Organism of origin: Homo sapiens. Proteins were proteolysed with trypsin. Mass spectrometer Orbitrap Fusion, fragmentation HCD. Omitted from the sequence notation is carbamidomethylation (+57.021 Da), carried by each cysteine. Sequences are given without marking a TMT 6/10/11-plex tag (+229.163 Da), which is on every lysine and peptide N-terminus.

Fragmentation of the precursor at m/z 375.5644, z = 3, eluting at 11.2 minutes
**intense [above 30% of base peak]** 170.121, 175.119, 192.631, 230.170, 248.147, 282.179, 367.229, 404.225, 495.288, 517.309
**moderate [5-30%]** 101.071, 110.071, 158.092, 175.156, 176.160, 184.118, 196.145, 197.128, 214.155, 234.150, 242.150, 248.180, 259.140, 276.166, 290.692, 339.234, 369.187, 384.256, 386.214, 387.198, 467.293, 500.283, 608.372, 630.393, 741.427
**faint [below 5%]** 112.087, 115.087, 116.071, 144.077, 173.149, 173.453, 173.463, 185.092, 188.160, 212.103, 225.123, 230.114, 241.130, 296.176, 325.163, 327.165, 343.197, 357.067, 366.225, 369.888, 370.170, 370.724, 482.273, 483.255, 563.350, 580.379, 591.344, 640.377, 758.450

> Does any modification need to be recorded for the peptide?
The answer is no.

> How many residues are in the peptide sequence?
7 amino acid residues.

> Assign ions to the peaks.
367.229 [b1], 517.309 [y4], 495.288 [b2], 230.170 [intact tag], 404.225 [y3], 175.119 [y1], 248.147 [b2(2+)], 339.234 [a1], 387.198 [y3-NH3], 101.071 [imm Q], 184.118 [b1(2+)], 630.393 [y5], 110.071 [imm H], 276.166 [y2], 158.092 [y1-NH3], 259.140 [y2-NH3], 242.150 [int(QI)], 467.293 [a2], 386.214 [y3-H2O], 608.372 [b3], 500.283 [y4-NH3], 741.427 [y6-NH3], 214.155 [int(QI-CO)], 758.450 [y6], 112.087 [imm R-NH3], 580.379 [a3], 370.724 [y6-H2O(2+)], 212.103 [int(QT-H2O)], 230.114 [int(QT)], 369.888 [precursor-NH3(3+)], 591.344 [b3-NH3], 296.176 [b3-NH3(2+)], 343.197 [int(LQT)]

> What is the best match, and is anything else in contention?
HQILQTR, firm, 99%

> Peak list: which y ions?
y1, y2, y3, y4, y5 and y6.

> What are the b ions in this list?
b1, b2 and b3.

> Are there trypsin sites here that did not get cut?
None present.

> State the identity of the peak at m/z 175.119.
The ion y1 accounts for m/z 175.119: the last residue (R), charge 1+.